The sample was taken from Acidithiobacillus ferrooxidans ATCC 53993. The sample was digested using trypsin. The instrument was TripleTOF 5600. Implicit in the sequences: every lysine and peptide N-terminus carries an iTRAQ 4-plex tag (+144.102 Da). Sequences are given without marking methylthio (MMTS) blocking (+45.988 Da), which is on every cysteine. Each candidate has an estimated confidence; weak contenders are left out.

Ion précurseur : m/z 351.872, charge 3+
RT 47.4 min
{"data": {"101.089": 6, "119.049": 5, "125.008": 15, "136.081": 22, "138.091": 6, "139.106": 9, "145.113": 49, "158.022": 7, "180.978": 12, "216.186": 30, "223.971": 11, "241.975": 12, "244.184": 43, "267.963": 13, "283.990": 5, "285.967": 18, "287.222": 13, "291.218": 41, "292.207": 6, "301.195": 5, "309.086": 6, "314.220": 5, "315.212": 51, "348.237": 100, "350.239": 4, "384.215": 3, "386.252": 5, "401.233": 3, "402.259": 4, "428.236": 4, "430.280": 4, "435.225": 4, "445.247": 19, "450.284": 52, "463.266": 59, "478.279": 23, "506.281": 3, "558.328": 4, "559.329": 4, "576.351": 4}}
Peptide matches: {"VAYIDGK": 0.99}
PTMs: only the fixed ones; Calculated mass: 1052.6110 Da; Intensity explained: 58%; Protein: Polyribonucleotide nucleotidyltransferase (pnp, B5EMD4); Location: 153-159; Species: Acidithiobacillus ferrooxidans; Neutral mass: 1052.594 Da
Peak identities: 216.186 a1; 287.222 a2; 291.218 y1; 315.212 b2; 348.237 y2; 445.247 y3-H2O; 450.284 a3; 463.266 y3; 478.279 b3; 559.329 y4-NH3; 576.351 y4